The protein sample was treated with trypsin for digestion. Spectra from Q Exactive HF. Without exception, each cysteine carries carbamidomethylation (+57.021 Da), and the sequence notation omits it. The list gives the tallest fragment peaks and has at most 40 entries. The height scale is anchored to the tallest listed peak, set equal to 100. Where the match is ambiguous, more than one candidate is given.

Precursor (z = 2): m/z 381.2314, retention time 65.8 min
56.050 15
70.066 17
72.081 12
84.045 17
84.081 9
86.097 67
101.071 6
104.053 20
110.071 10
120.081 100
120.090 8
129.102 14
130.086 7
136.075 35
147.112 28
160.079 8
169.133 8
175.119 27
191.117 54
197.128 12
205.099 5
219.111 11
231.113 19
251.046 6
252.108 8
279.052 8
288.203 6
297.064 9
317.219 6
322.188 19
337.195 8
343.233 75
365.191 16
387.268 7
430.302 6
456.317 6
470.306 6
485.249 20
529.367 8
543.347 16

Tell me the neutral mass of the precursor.
Neutral mass = 2 × (m/z − 1.00728) = 760.448 Da.

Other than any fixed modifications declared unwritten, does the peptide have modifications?
No.

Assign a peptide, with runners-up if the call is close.
AFSIPVK [firm, 99%]

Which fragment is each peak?
m/z 120.081: imm F
m/z 343.233: y3
m/z 86.097: imm L/I
m/z 191.117: a2
m/z 147.112: y1
m/z 70.066: imm P
m/z 543.347: y5
m/z 129.102: y1-H2O
m/z 72.081: imm V
m/z 197.128: int. PV
m/z 219.111: b2
m/z 84.081: imm K-NH3
m/z 337.195: y6-NH3++
m/z 169.133: int. PV-CO
m/z 130.086: y1-NH3
m/z 456.317: y4

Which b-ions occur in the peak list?
b2.

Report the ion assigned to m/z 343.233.
Peak m/z 343.233 -> y3: the last 3 residues (PVK), charge 1+.

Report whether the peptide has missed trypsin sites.
None were missed.

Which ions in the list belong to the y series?
y1, y3, y4 and y5.